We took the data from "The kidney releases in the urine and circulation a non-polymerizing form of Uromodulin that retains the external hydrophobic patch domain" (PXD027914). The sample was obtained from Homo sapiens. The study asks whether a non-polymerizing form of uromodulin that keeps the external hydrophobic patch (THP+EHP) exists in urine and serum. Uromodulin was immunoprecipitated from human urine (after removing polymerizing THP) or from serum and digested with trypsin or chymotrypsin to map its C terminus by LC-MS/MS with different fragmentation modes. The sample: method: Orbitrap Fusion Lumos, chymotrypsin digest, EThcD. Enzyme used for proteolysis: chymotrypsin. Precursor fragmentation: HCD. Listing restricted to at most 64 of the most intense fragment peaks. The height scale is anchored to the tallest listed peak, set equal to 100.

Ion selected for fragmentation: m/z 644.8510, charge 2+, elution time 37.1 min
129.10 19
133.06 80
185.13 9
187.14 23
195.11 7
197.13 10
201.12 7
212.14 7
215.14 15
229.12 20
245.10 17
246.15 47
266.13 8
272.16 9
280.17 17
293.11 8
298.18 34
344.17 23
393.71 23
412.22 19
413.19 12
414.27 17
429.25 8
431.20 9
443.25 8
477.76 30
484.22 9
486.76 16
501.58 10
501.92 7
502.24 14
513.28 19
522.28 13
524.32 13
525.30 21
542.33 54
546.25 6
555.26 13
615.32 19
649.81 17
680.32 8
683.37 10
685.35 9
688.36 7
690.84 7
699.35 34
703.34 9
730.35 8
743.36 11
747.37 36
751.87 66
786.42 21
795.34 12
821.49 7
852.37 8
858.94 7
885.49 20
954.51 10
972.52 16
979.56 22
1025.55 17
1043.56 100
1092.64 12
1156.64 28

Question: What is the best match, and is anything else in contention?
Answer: KTALQPM(ox)VSALN (prob. 0.98)

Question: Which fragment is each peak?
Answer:
- y1, 133.06
- AL internal, 185.13
- b2-H2O, 212.14
- y2-NH3, 229.12
- PM(ox) internal, 245.10
- y2, 246.15
- SAL internal, 272.16
- PM(ox)V internal, 344.17
- b7 2+, 393.71
- b4, 414.27
- PM(ox)VS internal, 431.20
- b8 2+, 443.25
- b9-H2O 2+, 477.76
- b9 2+, 486.76
- PM(ox)VSA internal, 502.24
- b10-H2O 2+, 513.28
- b10 2+, 522.28
- b5-H2O, 524.32
- b5-NH3, 525.30
- b5, 542.33
- PM(ox)VSAL internal, 615.32
- y7-CH4SO, 683.37
- y7-NH3, 730.35
- y7, 747.37
- b7, 786.42
- b8-CH4SO, 821.49
- b8, 885.49
- b9-H2O, 954.51
- b9, 972.52
- b10-CH4SO, 979.56
- b10-H2O, 1025.55
- b10, 1043.56
- b11-CH4SO, 1092.64
- b11, 1156.64

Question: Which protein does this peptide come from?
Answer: Uromodulin (UMOD, P07911), residues 436 to 447.